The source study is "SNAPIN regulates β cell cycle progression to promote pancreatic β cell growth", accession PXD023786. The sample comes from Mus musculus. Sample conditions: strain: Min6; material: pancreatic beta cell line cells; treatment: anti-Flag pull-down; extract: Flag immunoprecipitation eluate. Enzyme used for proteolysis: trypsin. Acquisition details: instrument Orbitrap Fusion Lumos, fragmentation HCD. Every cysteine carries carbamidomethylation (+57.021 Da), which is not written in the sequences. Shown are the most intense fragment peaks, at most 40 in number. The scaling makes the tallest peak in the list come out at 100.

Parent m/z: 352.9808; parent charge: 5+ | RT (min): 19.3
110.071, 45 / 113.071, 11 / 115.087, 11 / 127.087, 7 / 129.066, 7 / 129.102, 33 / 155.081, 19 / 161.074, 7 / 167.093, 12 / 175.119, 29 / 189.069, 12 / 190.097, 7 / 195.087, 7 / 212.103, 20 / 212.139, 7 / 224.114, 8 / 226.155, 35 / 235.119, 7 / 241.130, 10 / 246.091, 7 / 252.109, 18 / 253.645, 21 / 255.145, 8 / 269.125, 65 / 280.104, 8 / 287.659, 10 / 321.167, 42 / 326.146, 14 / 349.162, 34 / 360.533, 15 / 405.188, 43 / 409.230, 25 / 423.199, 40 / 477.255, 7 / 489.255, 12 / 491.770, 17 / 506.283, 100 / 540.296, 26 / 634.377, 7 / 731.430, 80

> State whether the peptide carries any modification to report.
No, nothing to report.

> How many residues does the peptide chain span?
It contains 19 residues.

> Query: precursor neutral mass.
Neutral mass = 5 × (m/z − 1.00728) = 1759.868 Da.

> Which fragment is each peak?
{"Imm-H": 110.071, "a2": 127.087, "internal-GA": 129.066, "b2": 155.081, "internal-GM-CO": 161.074, "internal-GH-CO": 167.093, "y1": 175.119, "internal-GM": 189.069, "internal-GH": 195.087, "b3": 212.103, "internal-PK": 226.155, "internal-HP": 235.119, "a4": 241.130, "internal-GMG": 246.091, "internal-GGH": 252.109, "y4++": 253.645, "b4": 269.125, "internal-PGGH": 349.162, "y10+++": 360.533, "b6-H2O": 405.188, "y3": 409.230, "b6": 423.199, "y4-NH3": 489.255, "y9++": 491.770, "y4": 506.283, "y10++": 540.296, "y5": 634.377, "y6": 731.430}

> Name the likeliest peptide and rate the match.
PGGGPGMGAPGGHPKPPHR
Estimated probability: 99%